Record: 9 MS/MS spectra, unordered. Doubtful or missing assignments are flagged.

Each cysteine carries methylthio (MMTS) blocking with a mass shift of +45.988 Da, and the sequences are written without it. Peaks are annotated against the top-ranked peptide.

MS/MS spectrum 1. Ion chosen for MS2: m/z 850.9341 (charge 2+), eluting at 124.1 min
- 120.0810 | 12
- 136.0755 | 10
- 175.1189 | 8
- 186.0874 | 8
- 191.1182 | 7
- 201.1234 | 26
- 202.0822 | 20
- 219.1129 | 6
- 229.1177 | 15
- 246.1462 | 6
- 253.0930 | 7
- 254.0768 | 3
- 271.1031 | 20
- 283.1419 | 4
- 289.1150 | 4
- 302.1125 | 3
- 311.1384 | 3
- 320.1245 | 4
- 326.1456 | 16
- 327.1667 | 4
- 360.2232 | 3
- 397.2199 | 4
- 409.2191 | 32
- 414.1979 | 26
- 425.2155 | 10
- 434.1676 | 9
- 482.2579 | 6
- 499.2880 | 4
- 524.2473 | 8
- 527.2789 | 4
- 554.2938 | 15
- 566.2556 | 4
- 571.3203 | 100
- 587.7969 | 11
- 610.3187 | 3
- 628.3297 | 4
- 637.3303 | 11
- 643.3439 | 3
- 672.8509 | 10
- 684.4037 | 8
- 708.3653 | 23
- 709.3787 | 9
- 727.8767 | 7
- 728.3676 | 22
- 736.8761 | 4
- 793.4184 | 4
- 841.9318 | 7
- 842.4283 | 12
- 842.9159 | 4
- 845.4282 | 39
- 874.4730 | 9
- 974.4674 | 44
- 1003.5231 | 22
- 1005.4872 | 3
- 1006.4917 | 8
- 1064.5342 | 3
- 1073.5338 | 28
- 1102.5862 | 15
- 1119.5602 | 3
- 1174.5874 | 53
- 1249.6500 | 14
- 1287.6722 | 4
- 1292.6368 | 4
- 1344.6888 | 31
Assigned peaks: y1 +R at 175.1189; y3 +SF at 409.2191; y4 +D at 524.2473; y5 +I at 637.3303; y6 +A at 708.3653; y7 +H at 845.4282; y8 +E at 974.4674; y9 +V at 1073.5338; y10 +T at 1174.5874; y10^2 at 587.7969; y11 +L at 1287.6722; y12 +G at 1344.6888; y12^2 at 672.8509; y13^2 +Q at 736.8761; y14^2 +L at 793.4184; b2 +DL at 229.1177; b4 +QG at 414.1979; b5 +L at 527.2789; b6 +T at 628.3297; b10 at 1064.5342; b12 +ID at 1292.6368; y13-H2O^2 at 727.8767; y13-NH3^2 at 728.3676; b6-H2O at 610.3187; b7-H2O at 709.3787; a2 at 201.1234; a5 at 499.2880; p-H2O^2 at 841.9318; p-NH3^2 at 842.4283; int(QG) at 186.0874; F immonium at 120.0810
First choice: DLQGLTVEHAIDSFR
Conf.: confident, 99%
Chemical formula: C74H117N21O25 | Precursor mass error: +0.4 ppm | Backbone bonds with an ion: 13 of 14

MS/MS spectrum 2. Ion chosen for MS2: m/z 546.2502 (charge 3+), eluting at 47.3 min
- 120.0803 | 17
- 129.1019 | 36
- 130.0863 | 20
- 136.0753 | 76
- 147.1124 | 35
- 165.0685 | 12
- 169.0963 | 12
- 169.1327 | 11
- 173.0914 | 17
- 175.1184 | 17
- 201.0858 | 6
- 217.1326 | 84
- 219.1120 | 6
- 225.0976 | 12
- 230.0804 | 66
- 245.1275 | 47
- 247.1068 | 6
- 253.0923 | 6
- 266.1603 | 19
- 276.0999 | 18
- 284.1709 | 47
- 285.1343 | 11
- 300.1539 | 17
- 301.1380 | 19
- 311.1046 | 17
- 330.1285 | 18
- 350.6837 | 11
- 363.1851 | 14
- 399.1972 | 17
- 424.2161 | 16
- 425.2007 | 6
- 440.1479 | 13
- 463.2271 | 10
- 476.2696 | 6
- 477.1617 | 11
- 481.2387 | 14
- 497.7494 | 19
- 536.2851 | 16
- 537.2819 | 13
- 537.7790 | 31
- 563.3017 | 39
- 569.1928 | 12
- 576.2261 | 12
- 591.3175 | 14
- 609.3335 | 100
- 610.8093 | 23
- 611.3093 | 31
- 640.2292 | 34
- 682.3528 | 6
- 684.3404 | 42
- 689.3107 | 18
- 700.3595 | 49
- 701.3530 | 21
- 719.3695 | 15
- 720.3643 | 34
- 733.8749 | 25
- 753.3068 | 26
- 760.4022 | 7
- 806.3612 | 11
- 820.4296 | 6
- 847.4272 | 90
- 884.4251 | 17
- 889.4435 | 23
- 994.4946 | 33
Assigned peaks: y1 +K at 147.1124; y2 +H at 284.1709; y3 +D at 399.1972; y5 +PL at 609.3335; y7 +M(ox)Q at 884.4251; b2 +YM(ox) at 311.1046; b3 +E at 440.1479; b4 +E at 569.1928; b5 +A at 640.2292; b6 +I at 753.3068; y1-H2O at 129.1019; y1-NH3 at 130.0863; y2-H2O at 266.1603; y5-H2O at 591.3175; y6-NH3 at 720.3643; y7-CH4SO at 820.4296; b2-CH4SO at 247.1068; b5-CH4SO at 576.2261; b6-CH4SO at 689.3107; int(EEA) at 330.1285; int(PLDH) at 463.2271; int(M(ox)EEA) at 477.1617; Y immonium at 136.0753
First choice: YM(ox)EEAIM(ox)QPLDHK
Conf.: confident, 99%
Chemical formula: C70H109N17O24S2 | Precursor mass error: +0.9 ppm | Backbone bonds with an ion: 9 of 12

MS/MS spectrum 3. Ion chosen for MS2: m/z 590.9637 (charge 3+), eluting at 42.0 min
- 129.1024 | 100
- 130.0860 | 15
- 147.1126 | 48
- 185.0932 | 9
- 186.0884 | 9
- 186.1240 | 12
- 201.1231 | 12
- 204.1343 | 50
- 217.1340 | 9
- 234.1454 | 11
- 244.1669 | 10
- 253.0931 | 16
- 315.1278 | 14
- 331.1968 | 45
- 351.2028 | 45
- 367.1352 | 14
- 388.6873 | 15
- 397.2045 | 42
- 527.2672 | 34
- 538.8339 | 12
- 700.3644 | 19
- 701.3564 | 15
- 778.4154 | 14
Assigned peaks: y1 +K at 147.1126; y2 +G at 204.1343; y3 +F at 351.2028; y7 at 778.4154; b7^2 at 397.2045; y1-H2O at 129.1024; y1-NH3 at 130.0860; y2-H2O at 186.1240; b7-NH3^2 at 388.6873; int(NA) at 186.0884; int(NAE) at 315.1278
First choice: KAVDQHNAEAQDIFGK
Conf.: probable, 90%
Chemical formula: C76H119N23O26 | Precursor mass error: -0.2 ppm | Backbone bonds with an ion: 5 of 15

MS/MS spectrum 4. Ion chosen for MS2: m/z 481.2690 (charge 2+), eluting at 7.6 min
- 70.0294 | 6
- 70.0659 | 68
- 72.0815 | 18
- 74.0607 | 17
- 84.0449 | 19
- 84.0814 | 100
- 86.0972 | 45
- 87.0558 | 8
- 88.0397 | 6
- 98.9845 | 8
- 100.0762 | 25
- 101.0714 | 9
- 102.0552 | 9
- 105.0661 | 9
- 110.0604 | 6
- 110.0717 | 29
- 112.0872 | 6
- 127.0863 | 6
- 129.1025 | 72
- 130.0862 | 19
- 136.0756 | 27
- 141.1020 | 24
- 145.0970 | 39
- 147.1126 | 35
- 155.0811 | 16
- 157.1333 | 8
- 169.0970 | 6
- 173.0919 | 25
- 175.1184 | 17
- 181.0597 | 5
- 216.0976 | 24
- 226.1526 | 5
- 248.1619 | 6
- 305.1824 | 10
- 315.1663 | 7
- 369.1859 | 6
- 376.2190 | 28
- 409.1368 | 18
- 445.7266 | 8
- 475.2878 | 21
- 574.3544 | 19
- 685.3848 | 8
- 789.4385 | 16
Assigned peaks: -
First choice: not identified

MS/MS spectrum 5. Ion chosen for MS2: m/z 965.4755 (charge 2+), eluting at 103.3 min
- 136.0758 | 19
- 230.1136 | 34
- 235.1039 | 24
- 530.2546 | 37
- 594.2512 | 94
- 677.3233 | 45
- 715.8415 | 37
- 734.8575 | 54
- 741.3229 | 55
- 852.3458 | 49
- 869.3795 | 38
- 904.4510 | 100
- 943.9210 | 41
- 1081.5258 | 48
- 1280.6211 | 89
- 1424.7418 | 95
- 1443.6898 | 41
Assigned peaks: y5 at 594.2512; y6 +F at 741.3229; y7 +Q at 869.3795; y9 +IV at 1081.5258; y11 +AQ at 1280.6211; y12 +Y at 1443.6898; y5-CH4SO at 530.2546; y6-CH4SO at 677.3233; y7-NH3 at 852.3458; y8-CH4SO at 904.4510; int(TQ) at 230.1136; Y immonium at 136.0758
First choice: VTQSAYAQIVQFGM(ox)NEK
Conf.: probable, 90%
Chemical formula: C84H132N22O28S | Precursor mass error: +3.2 ppm | Backbone bonds with an ion: 6 of 16

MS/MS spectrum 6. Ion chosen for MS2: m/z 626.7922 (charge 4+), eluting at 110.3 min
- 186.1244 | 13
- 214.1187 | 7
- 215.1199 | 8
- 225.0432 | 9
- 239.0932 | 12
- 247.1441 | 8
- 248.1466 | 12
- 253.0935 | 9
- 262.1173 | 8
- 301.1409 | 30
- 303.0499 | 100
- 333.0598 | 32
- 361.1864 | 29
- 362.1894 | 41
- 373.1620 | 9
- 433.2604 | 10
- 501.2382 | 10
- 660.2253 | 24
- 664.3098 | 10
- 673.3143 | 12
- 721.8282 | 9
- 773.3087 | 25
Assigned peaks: -
First choice: no peptide assigned

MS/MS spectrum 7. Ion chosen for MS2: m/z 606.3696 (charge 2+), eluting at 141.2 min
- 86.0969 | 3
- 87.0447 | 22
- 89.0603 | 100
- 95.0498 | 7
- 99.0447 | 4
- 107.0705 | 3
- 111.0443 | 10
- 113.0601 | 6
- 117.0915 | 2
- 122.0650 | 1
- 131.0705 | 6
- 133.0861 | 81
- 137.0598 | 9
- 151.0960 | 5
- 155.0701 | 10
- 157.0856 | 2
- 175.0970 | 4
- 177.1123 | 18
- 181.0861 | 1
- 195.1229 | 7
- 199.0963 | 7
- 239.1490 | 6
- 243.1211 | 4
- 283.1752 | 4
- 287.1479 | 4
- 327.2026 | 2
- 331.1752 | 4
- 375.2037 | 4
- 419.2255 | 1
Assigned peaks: -
First choice: unassigned

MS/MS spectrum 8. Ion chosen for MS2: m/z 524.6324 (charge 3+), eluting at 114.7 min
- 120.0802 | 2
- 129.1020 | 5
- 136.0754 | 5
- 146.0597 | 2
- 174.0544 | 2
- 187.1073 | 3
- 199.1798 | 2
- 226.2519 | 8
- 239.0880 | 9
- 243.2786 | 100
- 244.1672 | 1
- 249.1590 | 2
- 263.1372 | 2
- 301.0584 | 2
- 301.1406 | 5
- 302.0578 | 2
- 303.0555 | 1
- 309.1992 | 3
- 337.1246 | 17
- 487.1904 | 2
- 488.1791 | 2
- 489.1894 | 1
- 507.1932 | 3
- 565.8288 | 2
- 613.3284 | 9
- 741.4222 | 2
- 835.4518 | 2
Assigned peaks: -
First choice: no peptide assigned

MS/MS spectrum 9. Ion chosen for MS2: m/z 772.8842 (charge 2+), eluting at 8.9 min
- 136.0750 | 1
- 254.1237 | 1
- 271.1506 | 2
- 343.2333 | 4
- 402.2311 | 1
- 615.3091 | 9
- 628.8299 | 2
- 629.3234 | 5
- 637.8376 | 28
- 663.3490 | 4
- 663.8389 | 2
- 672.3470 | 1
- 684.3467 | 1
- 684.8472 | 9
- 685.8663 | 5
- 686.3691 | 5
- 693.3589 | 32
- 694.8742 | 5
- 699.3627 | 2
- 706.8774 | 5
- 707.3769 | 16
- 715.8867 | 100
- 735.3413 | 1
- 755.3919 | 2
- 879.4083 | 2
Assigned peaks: -
First choice: none found

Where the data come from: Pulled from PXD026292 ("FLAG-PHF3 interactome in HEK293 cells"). The sample was taken from Homo sapiens. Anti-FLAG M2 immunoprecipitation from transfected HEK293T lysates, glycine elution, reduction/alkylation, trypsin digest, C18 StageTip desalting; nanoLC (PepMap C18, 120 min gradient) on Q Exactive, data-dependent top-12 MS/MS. Recorded for this sample: strain: HEK293T; material: cells (anti-FLAG immunoprecipitate); treatment: empty vector control; time: 48 h after transfection; extract: glycine eluate, trypsin digest. Digestion of the proteins employed trypsin. The spectra come from Q Exactive, and fragmentation was by HCD.